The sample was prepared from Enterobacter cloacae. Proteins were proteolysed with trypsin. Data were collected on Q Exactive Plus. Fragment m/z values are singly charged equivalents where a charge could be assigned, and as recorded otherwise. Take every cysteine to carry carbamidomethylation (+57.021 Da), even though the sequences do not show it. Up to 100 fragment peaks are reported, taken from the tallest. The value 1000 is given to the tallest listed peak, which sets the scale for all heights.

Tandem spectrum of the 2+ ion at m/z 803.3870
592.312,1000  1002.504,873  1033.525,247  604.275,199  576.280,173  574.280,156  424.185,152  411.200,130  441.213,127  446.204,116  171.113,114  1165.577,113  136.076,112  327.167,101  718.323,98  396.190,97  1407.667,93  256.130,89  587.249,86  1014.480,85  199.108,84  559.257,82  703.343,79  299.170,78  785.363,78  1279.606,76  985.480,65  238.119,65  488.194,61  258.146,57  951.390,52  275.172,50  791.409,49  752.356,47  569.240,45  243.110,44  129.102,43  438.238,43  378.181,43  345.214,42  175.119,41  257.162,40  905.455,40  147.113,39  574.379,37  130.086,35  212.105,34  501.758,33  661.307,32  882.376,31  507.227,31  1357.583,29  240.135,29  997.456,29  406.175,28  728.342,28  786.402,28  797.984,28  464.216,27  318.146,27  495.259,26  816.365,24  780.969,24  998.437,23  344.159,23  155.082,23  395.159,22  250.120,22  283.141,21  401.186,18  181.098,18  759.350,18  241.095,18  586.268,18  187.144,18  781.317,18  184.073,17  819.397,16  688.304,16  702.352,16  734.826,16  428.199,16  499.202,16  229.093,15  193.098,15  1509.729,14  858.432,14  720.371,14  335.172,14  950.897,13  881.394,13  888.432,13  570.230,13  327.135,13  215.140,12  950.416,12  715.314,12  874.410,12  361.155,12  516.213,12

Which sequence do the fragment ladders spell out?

The precursor appears at m/z 803.3870 with charge 2+; its neutral mass is 1604.759 Da.

y series, read from the C-terminus, starting from water plus a proton (19.018):
y1 147.113: +128.095 = K
y2 275.172: +128.059 = Q
y3 438.238: +163.066 = Y
y4 495.259: +57.021 = G
y5 592.312: +97.053 = P
y6 720.371: +128.059 = Q
y7 791.409: +71.038 = A
y8 905.455: +114.046 = N
y9 1002.504: +97.049 = P
y10 1165.577: +163.073 = Y
y11 1279.606: +114.029 = N
y 1407.667: +128.061 = perhaps Q, or A + G (order unknown)
From the last y ion to the whole peptide (MH+): 198.10 = perhaps P + T (order unknown)

Reading from the N-terminal end, the b series starts at a proton (1.007):
b2 199.108: +198.101 = perhaps P + T (order unknown)
b3 256.130: +57.022 = G
b4 327.167: +71.037 = A
b5 441.213: +114.046 = N
b6 604.275: +163.062 = Y
b 1014.480: +410.205 = an unresolved gap

Reading, N- to C-terminus: (198.101 Da)GANYPNAQPGYQK (unresolved stretches are given as masses).

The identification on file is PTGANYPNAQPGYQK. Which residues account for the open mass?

Gap 198.101 -> PT (198.100)
The peptide's calculated mass is 1604.758 Da.

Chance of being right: 99%
Ions assigned: 592.31 y5 | 1002.50 y9 | 604.28 b6 | 576.28 a6 | 424.19 b5-NH3 | 411.20 internal PNAQ | 441.21 b5 | 446.20 internal ANYP | 171.11 a2 | 1165.58 y10 | 136.08 immonium Y | 327.17 b4 | 1407.67 y13 | 256.13 b3 | 587.25 b6-NH3 | 1014.48 b10 | 199.11 b2 | 703.34 y6-NH3 | 1279.61 y11 | 985.48 y9-NH3 | 238.12 b3-H2O | 258.15 y2-NH3 | 275.17 y2 | 791.41 y7 | 243.11 internal GAN | 129.10 y1-H2O | 438.24 y3 | 257.16 y2-H2O | 905.46 y8 | 147.11 y1 | 130.09 y1-NH3 | 212.11 internal PN | 501.76 y9(2+) | 406.18 internal GANY | 318.15 internal PGY | 495.26 y4 | 344.16 internal TGAN | 155.08 internal PG | 283.14 internal PNA | 181.10 b2-H2O | 586.27 b6-H2O | 720.37 y6 | 888.43 y8-NH3